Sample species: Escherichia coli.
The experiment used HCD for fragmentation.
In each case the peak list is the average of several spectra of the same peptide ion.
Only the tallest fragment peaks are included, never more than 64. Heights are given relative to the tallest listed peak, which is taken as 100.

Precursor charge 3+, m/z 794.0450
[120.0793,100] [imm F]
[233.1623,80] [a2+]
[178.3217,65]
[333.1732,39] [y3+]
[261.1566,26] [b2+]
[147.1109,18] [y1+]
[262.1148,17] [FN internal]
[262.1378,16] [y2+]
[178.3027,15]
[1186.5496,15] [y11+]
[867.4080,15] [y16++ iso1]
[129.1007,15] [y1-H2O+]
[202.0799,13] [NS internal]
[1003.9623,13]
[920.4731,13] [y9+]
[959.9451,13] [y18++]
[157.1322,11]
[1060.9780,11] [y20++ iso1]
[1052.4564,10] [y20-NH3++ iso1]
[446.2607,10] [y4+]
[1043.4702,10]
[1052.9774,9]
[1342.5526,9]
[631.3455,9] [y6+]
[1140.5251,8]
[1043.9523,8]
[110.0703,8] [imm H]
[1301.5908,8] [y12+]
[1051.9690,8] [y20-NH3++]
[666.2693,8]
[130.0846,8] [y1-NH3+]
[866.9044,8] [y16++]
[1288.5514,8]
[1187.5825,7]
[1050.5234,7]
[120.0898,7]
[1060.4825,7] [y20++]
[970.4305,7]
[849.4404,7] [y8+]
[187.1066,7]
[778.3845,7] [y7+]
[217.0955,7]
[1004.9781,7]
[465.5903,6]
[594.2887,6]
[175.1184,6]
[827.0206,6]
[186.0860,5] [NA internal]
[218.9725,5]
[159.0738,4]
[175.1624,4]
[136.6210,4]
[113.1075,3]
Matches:
1. LFNSGEFNGLDHEAAFNAIADK - confident, 99%
Molecular formula: C106H154N28O35; Share of listed intensity explained: 65%; Bonds covered: 13 of 21; From protein: Leucine--tRNA ligase (leuS, P07813); Protein's organism: Escherichia coli; Order taken from the database: L1-F2, N3-S4, G5-E6, F7-L10, H12-E13, N17-A18